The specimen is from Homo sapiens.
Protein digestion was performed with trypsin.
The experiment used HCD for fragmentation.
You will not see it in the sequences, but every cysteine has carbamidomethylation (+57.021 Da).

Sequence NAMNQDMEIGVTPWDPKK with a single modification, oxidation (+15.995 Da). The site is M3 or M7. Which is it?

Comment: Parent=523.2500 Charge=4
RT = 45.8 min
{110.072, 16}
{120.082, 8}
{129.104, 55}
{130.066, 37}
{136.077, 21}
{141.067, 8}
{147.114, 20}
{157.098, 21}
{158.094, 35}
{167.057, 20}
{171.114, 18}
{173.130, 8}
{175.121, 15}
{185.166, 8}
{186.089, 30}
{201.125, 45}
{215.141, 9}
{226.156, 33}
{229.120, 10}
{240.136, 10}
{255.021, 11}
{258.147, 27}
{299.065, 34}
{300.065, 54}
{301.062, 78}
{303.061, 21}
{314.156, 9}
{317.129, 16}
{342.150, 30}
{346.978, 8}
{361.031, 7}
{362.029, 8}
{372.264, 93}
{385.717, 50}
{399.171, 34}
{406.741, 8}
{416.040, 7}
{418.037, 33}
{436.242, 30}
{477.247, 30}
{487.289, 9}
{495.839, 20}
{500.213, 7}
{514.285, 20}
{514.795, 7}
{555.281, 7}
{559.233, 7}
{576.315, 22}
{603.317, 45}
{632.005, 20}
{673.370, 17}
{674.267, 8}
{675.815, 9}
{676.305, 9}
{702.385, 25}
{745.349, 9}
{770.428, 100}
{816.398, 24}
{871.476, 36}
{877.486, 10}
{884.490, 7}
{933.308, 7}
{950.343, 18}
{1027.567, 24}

The peptide is NAMNQDM(ox)EIGVTPWDPKK, with the modification on M7. When tested against b3 at 317.129, b5 at 559.233 and b6 at 674.267, the placement at M7 holds and the placement at M3 does not.

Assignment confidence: strong, 95%
Identified fragments:
129.104,y1-H2O
147.114,y1
158.094,a2
186.089,b2
240.136,int. GVT-H2O
258.147,int. GVT
317.129,b3
372.264,y3
385.717,y6 2+
399.171,int. PWD
436.242,y7 2+
487.289,y4
514.285,y9 2+
559.233,b5
673.370,y5
674.267,b6
770.428,y6
871.476,y7
933.308,b8-NH3
950.343,b8
1027.567,y9